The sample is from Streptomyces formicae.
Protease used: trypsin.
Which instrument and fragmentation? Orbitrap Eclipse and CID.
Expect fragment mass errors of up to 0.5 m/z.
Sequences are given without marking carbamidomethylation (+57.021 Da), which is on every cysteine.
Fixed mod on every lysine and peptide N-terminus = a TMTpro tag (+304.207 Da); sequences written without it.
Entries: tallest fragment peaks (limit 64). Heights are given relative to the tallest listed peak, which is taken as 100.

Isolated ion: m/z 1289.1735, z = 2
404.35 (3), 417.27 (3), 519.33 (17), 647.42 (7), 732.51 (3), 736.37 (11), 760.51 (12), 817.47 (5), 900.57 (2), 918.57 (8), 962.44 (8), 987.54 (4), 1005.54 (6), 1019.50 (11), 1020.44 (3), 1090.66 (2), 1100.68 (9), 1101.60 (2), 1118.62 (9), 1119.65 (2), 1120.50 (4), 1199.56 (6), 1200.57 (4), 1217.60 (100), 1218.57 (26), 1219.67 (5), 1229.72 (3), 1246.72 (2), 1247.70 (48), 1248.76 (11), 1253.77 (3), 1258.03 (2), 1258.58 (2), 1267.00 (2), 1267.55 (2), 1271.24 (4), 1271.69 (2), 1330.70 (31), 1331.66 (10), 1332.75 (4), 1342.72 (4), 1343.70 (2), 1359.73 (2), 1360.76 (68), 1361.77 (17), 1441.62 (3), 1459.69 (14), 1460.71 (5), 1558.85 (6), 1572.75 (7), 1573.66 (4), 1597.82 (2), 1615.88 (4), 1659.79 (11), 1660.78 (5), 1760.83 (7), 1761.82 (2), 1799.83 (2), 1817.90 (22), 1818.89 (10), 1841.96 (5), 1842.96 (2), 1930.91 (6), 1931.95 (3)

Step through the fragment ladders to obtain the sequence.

Precursor m/z = 1289.1735, charge = 2+, neutral mass = 2576.332 Da.

y-ion ladder, read starting at the C-terminus, from H2O plus a proton (19.018):
y(n) 417.27: +398.25 = a stretch that the mass alone does not identify
y(n) 736.37: +319.10 = perhaps R + Y (order unknown)
y(n) 962.44: +226.07 = perhaps E + P, or L/I + L/I (order unknown)
y(n) 1019.50: +57.06 = G
y(n) 1120.50: +101.00 = T
y(n) 1217.60: +97.10 = P
y(n) 1330.70: +113.10 = L/I
y(n) 1459.69: +128.99 = E
y(n) 1572.75: +113.06 = L/I
y(n) 1659.79: +87.04 = S
y(n) 1760.83: +101.04 = T
y(n) 1817.90: +57.07 = G
y(n) 1930.91: +113.01 = L/I
From: last y ion; to: whole peptide (MH+); difference: 646.43 = perhaps R + W, after taking off the terminal +304.21 (order unknown)

Beginning at a proton (1.007), read the b ions from the N-terminus:
b1 404.35: +403.34 = V with the terminal +304.21
b2 519.33: +114.98 = D
b3 647.42: +128.09 = Q
b4 760.51: +113.09 = L/I
b5 817.47: +56.96 = G
b6 918.57: +101.10 = T
b7 1005.54: +86.97 = S
b8 1118.62: +113.08 = L/I
b9 1247.70: +129.08 = E
b10 1360.76: +113.06 = L/I
b12 1558.85: +198.09 = perhaps P + T, or V + V (order unknown)
b13 1615.88: +57.03 = G
b15 1841.96: +226.08 = perhaps E + P, or L/I + L/I (order unknown)

Sequence with mass gaps: VDQLGTSLELPTG[gap 226.08][gap 319.10][gap 398.25]. Any L could be I.

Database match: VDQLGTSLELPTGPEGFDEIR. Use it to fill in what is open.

PE weighs 226.095, for the gap of 226.08.
GFD weighs 319.117, for the gap of 319.10.
EIR weighs 398.228, for the gap of 398.25.
Peptide mass: 2576.329 Da (calculated).

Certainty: 99%
Assigned peaks: y11 (1217.60) | b10 (1360.76) | b9 (1247.70) | y12 (1330.70) | y11 iso1 (1218.57) | y17 (1817.90) | b10 iso1 (1361.77) | b2 (519.33) | y13 (1459.69) | b4 (760.51) | y9 (1019.50) | y15 (1659.79) | b9 iso1 (1248.76) | y6 (736.37) | y17 iso1 (1818.89) | y12 iso1 (1331.66) | b8-H2O (1100.68) | b8 (1118.62) | y8 (962.44) | b6 (918.57) | b3 (647.42) | y14 (1572.75) | y16 (1760.83) | b7 (1005.54) | y18 (1930.91) | y11-H2O (1199.56) | b12 (1558.85) | b15 (1841.96) | y15 iso1 (1660.78) | b5 (817.47) | y13 iso1 (1460.71) | b10-H2O (1342.72) | b13 (1615.88) | y10 (1120.50) | y14 iso1 (1573.66) | b7-H2O (987.54) | y13-H2O (1441.62) | b9-H2O (1229.72) | b1 (404.35) | y18 iso1 (1931.95) | y3 (417.27) | y9 iso1 (1020.44) | a4 (732.51) | y16 iso1 (1761.82) | y17-H2O (1799.83) | a8 (1090.66) | b13-H2O (1597.82) | b15 iso1 (1842.96) | b8 iso1 (1119.65)